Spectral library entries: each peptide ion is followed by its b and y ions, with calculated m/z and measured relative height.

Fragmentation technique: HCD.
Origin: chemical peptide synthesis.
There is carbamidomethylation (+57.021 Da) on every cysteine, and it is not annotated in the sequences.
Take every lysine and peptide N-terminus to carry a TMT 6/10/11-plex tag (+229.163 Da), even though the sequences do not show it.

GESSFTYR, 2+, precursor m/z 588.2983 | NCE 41
590.298[100] b_4
175.119[66] y_1
737.367[62] b_5
838.414[36] b_6
760.362[31] y_6
503.266[29] b_3
416.234[22] b_2
338.182[11] y_2
287.192[9] b_1
673.330[7] y_5
439.230[6] y_3

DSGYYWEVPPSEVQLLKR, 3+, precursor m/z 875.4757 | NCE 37
698.430[100] y_10++
815.377[62] b_5
1130.499[43] b_7
652.314[31] b_4
1395.852[31] y_10
1001.457[26] b_6
649.903[19] y_9++
1229.568[16] b_8
1298.799[16] y_9
175.119[11] y_1
345.197[9] b_1
489.251[9] b_3
493.340[9] y_6++
747.964[7] y_11++
432.229[4] b_2
905.525[4] y_13++
886.604[3] y_5
985.672[3] y_6
443.805[2] y_5++

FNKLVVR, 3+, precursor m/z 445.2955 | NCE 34
530.850[100] b_5++
175.119[81] y_1
481.315[70] b_4++
424.773[52] b_3++
580.384[50] b_6++
479.324[16] y_6++
377.239[5] b_1
486.340[5] y_4
274.187[4] y_2
373.256[4] y_3
422.303[4] y_5++
491.282[3] b_2

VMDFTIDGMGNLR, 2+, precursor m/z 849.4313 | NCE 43
647.329[100] y_6
575.306[52] b_3
175.119[32] y_1
329.239[29] b_1
762.356[23] y_7
823.422[18] b_5
722.374[15] b_4
460.279[11] b_2
1123.556[9] y_10
288.203[8] y_2
936.506[5] b_6
1051.533[5] b_7
459.267[4] y_4
1239.595[3] b_9

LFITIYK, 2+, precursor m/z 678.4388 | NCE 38
343.254[100] b_1
490.323[81] b_2
539.339[69] y_2
753.471[55] y_4
376.276[50] y_1
603.407[45] b_3
704.454[43] b_4
652.423[31] y_3
1013.623[29] y_6
866.555[25] y_5
817.539[20] b_5
980.602[7] b_6

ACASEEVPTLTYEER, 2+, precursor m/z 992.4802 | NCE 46
877.392[100] b_6
175.119[98] y_1
301.207[85] b_1
748.350[80] b_5
461.238[74] b_2
304.162[41] y_2
619.307[41] b_4
532.275[40] b_3
976.461[21] b_7
596.267[11] y_4
1008.500[11] y_8
810.399[7] y_6
697.315[5] y_5

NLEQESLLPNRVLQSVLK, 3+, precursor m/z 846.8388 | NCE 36
376.276[100] y_1
344.213[92] b_1
1156.641[92] b_8
691.938[85] y_10++
848.538[85] y_13++
489.360[77] y_2
586.340[77] b_3
977.088[77] y_15++
1043.557[69] b_7
1041.610[62] y_16++
457.297[54] b_2
675.460[54] y_4
843.441[54] b_5
930.473[54] b_6
1098.152[54] y_17++
1025.578[46] b_16++
762.423[38] b_11++
803.519[38] y_5
913.059[38] y_14++
916.603[38] y_6
714.398[31] b_4
748.480[31] y_11++
976.044[31] b_15++
1082.120[31] b_17++
588.428[23] y_3
932.528[23] b_14++
1015.671[23] y_7
805.022[15] y_12++
811.957[15] b_12++
868.499[15] b_13++
1382.868[15] y_10

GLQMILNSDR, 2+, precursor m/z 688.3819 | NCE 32
175.119[100] y_1
377.178[59] y_3
772.459[58] b_5
659.375[56] b_4
1201.645[41] b_9
528.334[38] b_3
885.543[36] b_6
400.276[24] b_2
287.192[18] b_1
976.488[18] y_8
604.305[10] y_5
848.429[10] y_7
999.586[10] b_7
717.389[7] y_6
1089.572[6] y_9
290.146[5] y_2
491.221[5] y_4
1086.618[4] b_8

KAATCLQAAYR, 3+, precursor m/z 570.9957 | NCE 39
616.365[100] b_7++
175.119[97] y_1
495.794[91] b_5++
651.884[63] b_8++
552.336[61] b_6++
365.255[51] b_3++
329.736[37] b_2++
415.779[32] b_4++
294.218[31] b_1++
687.402[30] b_9++
608.315[28] y_5
480.257[27] y_4
721.399[17] y_6
982.477[17] y_8
1124.552[15] y_10
409.219[13] y_3
768.934[13] b_10++
881.430[13] y_7
1053.515[10] y_9
338.182[8] y_2
587.428[5] b_1
658.465[5] b_2
729.502[3] b_3
1103.665[3] b_6
830.550[2] b_4
990.581[1] b_5